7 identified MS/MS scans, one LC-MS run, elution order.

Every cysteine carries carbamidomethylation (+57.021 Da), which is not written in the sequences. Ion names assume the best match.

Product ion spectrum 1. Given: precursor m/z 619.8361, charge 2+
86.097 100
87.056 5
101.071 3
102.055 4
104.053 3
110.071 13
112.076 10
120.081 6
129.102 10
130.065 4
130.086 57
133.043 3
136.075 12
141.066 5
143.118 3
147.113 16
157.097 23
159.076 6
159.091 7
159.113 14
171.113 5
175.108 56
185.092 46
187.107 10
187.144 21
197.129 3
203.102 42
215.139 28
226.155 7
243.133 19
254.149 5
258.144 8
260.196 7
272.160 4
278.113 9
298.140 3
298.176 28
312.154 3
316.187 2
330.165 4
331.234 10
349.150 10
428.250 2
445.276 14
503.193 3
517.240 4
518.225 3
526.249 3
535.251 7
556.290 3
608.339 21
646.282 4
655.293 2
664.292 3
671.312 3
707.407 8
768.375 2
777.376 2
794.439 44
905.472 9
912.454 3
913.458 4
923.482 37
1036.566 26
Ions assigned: 147.113 (y1) | 260.196 (y2) | 331.234 (y3) | 445.276 (y4) | 608.339 (y5) | 707.407 (y6) | 794.439 (y7) | 923.482 (y8) | 1036.566 (y9) | 203.102 (b2) | 316.187 (b3) | 129.102 (y1-H2O) | 130.086 (y1-NH3) | 428.250 (y4-NH3) | 905.472 (y8-H2O) | 185.092 (b2-H2O) | 298.176 (b3-H2O) | 175.108 (a2) | 159.113 (internal-SV-CO) | 187.107 (internal-SV) | 187.144 (internal-TL-CO) | 197.129 (internal-TL-H2O) | 215.139 (internal-TL) | 243.133 (internal-LE) | 278.113 (internal-YN) | 312.154 (internal-LES-H2O) | 330.165 (internal-LES) | 349.150 (internal-YNA) | 86.097 (Imm-L/I) | 87.056 (Imm-N) | 102.055 (Imm-E) | 136.075 (Imm-Y)
ID: TTLESVYNALK
Confidence in the match: near certain
From protein: Quinolinate synthase (nadA, A3DHX9); Observed mass: 1237.658 Da

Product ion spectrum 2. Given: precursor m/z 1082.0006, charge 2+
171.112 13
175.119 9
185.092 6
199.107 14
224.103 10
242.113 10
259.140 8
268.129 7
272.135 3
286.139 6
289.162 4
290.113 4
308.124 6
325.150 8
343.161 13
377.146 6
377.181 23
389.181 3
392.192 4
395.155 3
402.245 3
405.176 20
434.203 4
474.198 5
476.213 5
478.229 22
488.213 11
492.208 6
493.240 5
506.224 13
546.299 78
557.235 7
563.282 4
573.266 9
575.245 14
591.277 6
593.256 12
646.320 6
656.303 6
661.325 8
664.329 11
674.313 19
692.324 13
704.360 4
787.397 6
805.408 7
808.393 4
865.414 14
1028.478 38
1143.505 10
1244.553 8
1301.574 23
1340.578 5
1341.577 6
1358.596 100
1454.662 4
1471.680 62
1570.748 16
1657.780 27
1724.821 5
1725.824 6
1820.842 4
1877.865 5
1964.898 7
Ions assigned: 175.119 (y1) | 289.162 (y2) | 402.245 (y3) | 546.299 (y5) | 661.325 (y6) | 808.393 (y7) | 865.414 (y8) | 1028.478 (y9) | 1143.505 (y10) | 1244.553 (y11) | 1301.574 (y12) | 1358.596 (y13) | 1471.680 (y14) | 1570.748 (y15) | 1657.780 (y16) | 1820.842 (y17) | 1877.865 (y18) | 1964.898 (y19) | 199.107 (b2) | 286.139 (b3) | 343.161 (b4) | 506.224 (b5) | 593.256 (b6) | 692.324 (b7) | 805.408 (b8) | 272.135 (y2-NH3) | 1340.578 (y13-H2O) | 1341.577 (y13-NH3) | 1454.662 (y14-NH3) | 268.129 (b3-H2O) | 325.150 (b4-H2O) | 488.213 (b5-H2O) | 575.245 (b6-H2O) | 674.313 (b7-H2O) | 787.397 (b8-H2O) | 171.112 (a2) | 478.229 (a5) | 664.329 (a7) | 185.092 (internal-PS) | 224.103 (internal-PSG-H2O) | 242.113 (internal-PSG) | 290.113 (internal-SGY-H2O) | 308.124 (internal-SGY) | 377.146 (internal-GFDG) | 395.155 (internal-SGYS) | 405.176 (internal-PSGY) | 492.208 (internal-PSGYS) | 591.277 (internal-PSGYSV)
ID: TPSGYSVIGGTDYGFDGSLNR
Confidence in the match: near certain
From protein: Copper amine oxidase-like domain-containing protein (Cthe_2383, A3DI06); Observed mass: 2161.987 Da

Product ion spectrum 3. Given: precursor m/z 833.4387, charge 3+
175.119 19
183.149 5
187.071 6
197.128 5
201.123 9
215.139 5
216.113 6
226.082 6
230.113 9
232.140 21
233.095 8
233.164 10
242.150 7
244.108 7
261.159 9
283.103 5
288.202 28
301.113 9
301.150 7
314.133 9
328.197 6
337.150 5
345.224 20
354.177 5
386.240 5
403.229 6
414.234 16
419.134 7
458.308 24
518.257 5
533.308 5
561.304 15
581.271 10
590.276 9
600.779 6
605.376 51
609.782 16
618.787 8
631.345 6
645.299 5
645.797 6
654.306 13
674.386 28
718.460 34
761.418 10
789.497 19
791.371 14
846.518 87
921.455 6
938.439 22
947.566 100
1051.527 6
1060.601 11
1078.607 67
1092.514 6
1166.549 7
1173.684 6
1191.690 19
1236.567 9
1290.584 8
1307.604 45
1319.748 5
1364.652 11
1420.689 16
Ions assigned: 175.119 (y1) | 232.140 (y2) | 345.224 (y3) | 458.308 (y4) | 605.376 (y5) | 718.460 (y6) | 789.497 (y7) | 846.518 (y8) | 947.566 (y9) | 1078.607 (y10) | 1191.690 (y11) | 1319.748 (y13) | 301.150 (b3) | 414.234 (b4) | 561.304 (b5) | 674.386 (b6) | 761.418 (b7) | 921.455 (b8) | 1092.514 (b10) | 590.276 (b11++) | 1236.567 (b12) | 618.787 (b12++) | 1307.604 (b13) | 654.306 (b13++) | 1420.689 (b14) | 328.197 (y3-NH3) | 1060.601 (y10-H2O) | 1173.684 (y11-H2O) | 581.271 (b11-H2O++) | 609.782 (b12-H2O++) | 1290.584 (b13-NH3) | 645.299 (b13-H2O++) | 645.797 (b13-NH3++) | 386.240 (a4) | 533.308 (a5) | 201.123 (internal-LS) | 230.113 (internal-TGA) | 233.095 (internal-MT) | 233.164 (internal-IF-CO) | 242.150 (internal-GAL) | 261.159 (internal-IF) | 419.134 (internal-SCGN)
ID: KGDIFLSCGNSGALMTGALFILGR
Confidence in the match: near certain
From protein: Phosphate acyltransferase (plsX, A3DDZ2); Observed mass: 2497.294 Da

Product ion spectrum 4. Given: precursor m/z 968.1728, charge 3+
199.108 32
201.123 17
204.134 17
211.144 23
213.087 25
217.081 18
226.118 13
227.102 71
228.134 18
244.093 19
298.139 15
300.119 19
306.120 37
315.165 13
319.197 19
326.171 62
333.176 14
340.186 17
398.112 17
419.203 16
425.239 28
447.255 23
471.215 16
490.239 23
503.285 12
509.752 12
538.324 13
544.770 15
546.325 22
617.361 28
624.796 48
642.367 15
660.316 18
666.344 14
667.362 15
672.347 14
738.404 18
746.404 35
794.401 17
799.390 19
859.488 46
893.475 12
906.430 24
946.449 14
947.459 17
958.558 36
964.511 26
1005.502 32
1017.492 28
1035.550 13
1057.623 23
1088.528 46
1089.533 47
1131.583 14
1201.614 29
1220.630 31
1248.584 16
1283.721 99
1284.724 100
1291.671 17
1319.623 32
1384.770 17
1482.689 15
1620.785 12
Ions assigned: 319.197 (y3) | 447.255 (y4) | 546.325 (y5) | 617.361 (y6) | 746.404 (y7) | 859.488 (y8) | 958.558 (y9) | 1057.623 (y10) | 1283.721 (y12) | 642.367 (y12++) | 1384.770 (y13) | 471.215 (b3) | 799.390 (b7) | 946.449 (b8) | 1017.492 (b9) | 1088.528 (b10) | 544.770 (b10++) | 1201.614 (b11) | 201.123 (y2-NH3) | 227.102 (b3-H2O++) | 228.134 (internal-GGI) | 326.171 (internal-PEV) | 425.239 (internal-PEVV) | 538.324 (internal-PEVVI) | 667.362 (internal-PEVVIE) | 1089.533 (b10 M+1) | 1284.724 (y12 M+1)
ID: WFHTGGIFAALSETTPEVVIEAVQTAK
Confidence in the match: near certain
From protein: PfkB domain protein (Cst_c08190, L7VMX6); Observed mass: 2901.497 Da

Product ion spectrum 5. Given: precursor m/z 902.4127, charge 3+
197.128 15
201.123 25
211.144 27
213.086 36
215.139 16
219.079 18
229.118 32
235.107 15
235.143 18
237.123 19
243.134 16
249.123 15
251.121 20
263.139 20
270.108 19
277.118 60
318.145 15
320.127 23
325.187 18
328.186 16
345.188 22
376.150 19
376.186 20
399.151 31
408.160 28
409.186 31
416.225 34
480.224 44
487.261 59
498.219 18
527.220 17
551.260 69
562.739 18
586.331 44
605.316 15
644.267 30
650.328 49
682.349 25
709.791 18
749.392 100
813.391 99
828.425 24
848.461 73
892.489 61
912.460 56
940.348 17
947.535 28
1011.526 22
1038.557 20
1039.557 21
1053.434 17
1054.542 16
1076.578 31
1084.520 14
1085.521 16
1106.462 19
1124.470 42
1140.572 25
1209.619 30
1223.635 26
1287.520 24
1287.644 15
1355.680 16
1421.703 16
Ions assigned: 409.186 (y3) | 480.224 (y4) | 551.260 (y5) | 650.328 (y6) | 813.391 (y7) | 912.460 (y8) | 1011.526 (y9) | 1140.572 (y10) | 1287.644 (y11) | 219.079 (b2) | 320.127 (b3) | 940.348 (b9) | 1053.434 (b10) | 1124.470 (b11) | 345.188 (y3-CH4SO) | 416.225 (y4-CH4SO) | 487.261 (y5-CH4SO) | 586.331 (y6-CH4SO) | 749.392 (y7-CH4SO) | 848.461 (y8-CH4SO) | 947.535 (y9-CH4SO) | 1076.578 (y10-CH4SO) | 1223.635 (y11-CH4SO) | 1106.462 (b11-H2O) | 328.186 (internal-EVV) | 376.186 (internal-FEV) | 408.160 (internal-MFE)
ID: AM(+15.99)TCTSSQGLAYMFEVVYVAASM(+15.99)R
Confidence in the match: near certain
From protein: Pyruvate synthase subunit PorA (porA, F4LRY4); Observed mass: 2704.216 Da

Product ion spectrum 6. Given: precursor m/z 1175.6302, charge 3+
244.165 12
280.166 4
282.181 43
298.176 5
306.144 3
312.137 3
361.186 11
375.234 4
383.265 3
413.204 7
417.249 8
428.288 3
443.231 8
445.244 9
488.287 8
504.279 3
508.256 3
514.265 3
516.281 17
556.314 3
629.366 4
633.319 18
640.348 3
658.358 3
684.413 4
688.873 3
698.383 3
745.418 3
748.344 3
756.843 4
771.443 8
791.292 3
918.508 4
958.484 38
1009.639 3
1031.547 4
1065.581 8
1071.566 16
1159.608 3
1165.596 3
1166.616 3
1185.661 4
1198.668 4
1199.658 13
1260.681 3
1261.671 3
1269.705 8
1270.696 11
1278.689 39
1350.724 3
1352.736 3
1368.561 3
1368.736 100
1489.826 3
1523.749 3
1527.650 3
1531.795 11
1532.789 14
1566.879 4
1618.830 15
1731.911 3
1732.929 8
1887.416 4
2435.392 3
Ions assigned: 375.234 (y3) | 504.279 (y4) | 633.319 (y5) | 748.344 (y6) | 958.484 (y8) | 1071.566 (y9) | 1368.736 (y12) | 1531.795 (y13) | 1618.830 (y14) | 1731.911 (y15) | 361.186 (b3) | 508.256 (b4) | 1165.596 (b10) | 1278.689 (b11) | 1350.724 (y12-H2O) | 1260.681 (b11-H2O) | 1261.671 (b11-NH3) | 280.166 (internal-PSI-H2O) | 282.181 (internal-PIA) | 298.176 (internal-PSI) | 306.144 (internal-AYA) | 443.231 (internal-PTML) | 445.244 (internal-PIAY) | 516.281 (internal-PIAYA) | 556.314 (internal-PTMLI) | 629.366 (internal-PIAYAL) | 1532.789 (y13 M+1)
ID: NVFFSKPTMLIPIAYALSYPSILPLDEETVR
Confidence in the match: very likely
From protein: 1-deoxy-D-xylulose 5-phosphate reductoisomerase (dxr, B5Y8J4); Observed mass: 3523.869 Da

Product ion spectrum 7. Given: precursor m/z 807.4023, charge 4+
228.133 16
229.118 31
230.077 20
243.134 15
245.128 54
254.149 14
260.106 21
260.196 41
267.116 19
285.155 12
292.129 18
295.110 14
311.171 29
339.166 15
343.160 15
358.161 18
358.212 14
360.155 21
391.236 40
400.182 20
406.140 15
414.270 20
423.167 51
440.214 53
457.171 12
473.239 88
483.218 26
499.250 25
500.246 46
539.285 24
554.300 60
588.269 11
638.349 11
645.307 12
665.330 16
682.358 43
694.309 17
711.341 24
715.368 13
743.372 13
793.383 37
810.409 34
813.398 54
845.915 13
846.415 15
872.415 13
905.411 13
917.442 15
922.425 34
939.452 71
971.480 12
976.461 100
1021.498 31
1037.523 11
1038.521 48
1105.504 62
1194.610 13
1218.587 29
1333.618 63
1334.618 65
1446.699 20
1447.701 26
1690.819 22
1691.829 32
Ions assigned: 260.196 (y2) | 391.236 (y3) | 554.300 (y4) | 682.358 (y5) | 813.398 (y6) | 976.461 (y7) | 1105.504 (y8) | 1218.587 (y9) | 1333.618 (y10) | 1446.699 (y11) | 1690.819 (y13) | 845.915 (y13++) | 500.246 (b5) | 711.341 (b7) | 810.409 (b8) | 939.452 (b9) | 1038.521 (b10) | 1194.610 (b12) | 665.330 (y5-NH3) | 254.149 (b3-H2O) | 483.218 (b5-NH3) | 694.309 (b7-NH3) | 793.383 (b8-NH3) | 922.425 (b9-NH3) | 1021.498 (b10-NH3) | 228.133 (internal-LN) | 229.118 (internal-VE) | 230.077 (internal-ND) | 243.134 (internal-LE) | 245.128 (internal-PF) | 260.106 (internal-MQ) | 267.116 (internal-YM-CO) | 285.155 (internal-GIN) | 292.129 (internal-QY) | 295.110 (internal-YM) | 311.171 (internal-PNV) | 343.160 (internal-NVE) | 358.161 (internal-DLE) | 358.212 (internal-PFI) | 360.155 (internal-DPF) | 400.182 (internal-GIND) | 423.167 (internal-YMQ) | 440.214 (internal-PNVE) | 473.239 (internal-DPFI) | 539.285 (internal-PNVEV) | 638.349 (internal-PNVEVV) | 715.368 (internal-PFIDLE) | 846.415 (y13++ M+1) | 1334.618 (y10 M+1) | 1447.701 (y11 M+1) | 1691.829 (y13 M+1)
ID: ASLNNPNVEVVGINDPFIDLEYMQYMLK
Confidence in the match: near certain
From protein: Glyceraldehyde-3-phosphate dehydrogenase (Cthe_0137, A3DBP9); Observed mass: 3225.580 Da

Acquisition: Conditions of this sample: organism: SEM1b microbial consortium (Ruminiclostridium thermocellum, Coprothermobacter proteolyticus, Methanothermobacter thermautotrophicus and others); material: cells from culture; medium: spruce cellulose medium; time: 13 h. The digestion used trypsin. Recorded with HCD fragmentation (instrument: Q Exactive).